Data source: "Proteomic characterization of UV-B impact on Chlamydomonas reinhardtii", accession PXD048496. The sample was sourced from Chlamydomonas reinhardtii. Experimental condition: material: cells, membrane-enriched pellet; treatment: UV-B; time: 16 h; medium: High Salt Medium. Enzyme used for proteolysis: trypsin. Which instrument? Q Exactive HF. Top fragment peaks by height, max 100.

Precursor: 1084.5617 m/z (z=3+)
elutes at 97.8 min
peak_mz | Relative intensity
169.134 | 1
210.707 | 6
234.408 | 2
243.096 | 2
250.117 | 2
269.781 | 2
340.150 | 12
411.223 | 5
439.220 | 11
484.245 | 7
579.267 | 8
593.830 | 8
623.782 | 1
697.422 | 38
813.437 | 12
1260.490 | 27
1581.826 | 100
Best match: [+27.9949]-VDPVTGEIAGVFESIQPSDTDLGAKPPKDIK, tentative, 40%
Annotation: 1581.826 y15+, 697.422 y6+, 340.150 b3+, 439.220 b4+, 579.267 b6-H2O+, 411.223 a4+, 243.096 b2+